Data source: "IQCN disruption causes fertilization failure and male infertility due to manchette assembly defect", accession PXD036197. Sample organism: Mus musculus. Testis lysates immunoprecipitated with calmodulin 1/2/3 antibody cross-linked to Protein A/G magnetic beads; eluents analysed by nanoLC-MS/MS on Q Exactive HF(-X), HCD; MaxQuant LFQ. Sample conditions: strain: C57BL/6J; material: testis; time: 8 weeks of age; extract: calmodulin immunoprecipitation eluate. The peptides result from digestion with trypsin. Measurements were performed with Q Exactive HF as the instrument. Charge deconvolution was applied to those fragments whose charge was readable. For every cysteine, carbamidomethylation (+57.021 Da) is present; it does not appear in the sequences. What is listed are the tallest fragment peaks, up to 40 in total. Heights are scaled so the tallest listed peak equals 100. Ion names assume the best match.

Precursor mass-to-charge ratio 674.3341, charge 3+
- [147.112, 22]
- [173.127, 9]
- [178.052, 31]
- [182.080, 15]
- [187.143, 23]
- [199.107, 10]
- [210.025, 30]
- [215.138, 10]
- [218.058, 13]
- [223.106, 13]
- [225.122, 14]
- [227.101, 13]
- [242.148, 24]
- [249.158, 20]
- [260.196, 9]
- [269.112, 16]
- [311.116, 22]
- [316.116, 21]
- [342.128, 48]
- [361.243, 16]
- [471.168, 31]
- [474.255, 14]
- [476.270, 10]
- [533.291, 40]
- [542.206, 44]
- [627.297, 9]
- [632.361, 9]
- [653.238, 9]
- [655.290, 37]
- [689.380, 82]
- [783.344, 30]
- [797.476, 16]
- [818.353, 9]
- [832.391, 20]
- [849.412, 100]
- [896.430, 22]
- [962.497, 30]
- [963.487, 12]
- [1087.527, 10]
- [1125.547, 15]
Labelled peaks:
147.112 y1
187.143 int. TI-CO
199.107 int. PE-CO
215.138 int. TI
218.058 int. CG
225.122 b2-NH3
227.101 int. PE
242.148 b2
260.196 y2
342.128 int. PED
361.243 y3
471.168 int. PEDE
476.270 y4
533.291 y5
542.206 int. PEDEA
632.361 y6
655.290 int. PEDEAI
689.380 y7
783.344 b7
832.391 y8-NH3
849.412 y8
896.430 b8
962.497 y9
1125.547 y10
Possible identities: {"IQPEDEAIYICGVGDTIK": "very high"}
Modified residues: only the fixed ones
Precursor mass error: -0.9 ppm
Share of listed intensity explained: 72%
Cleavages seen: 12 of 17
Species: Mus musculus
Neutral mass: 2019.980 Da
Peptide ends: one end was not made by the enzyme
Residues the ladder does not order: I1-Q2, P3-A7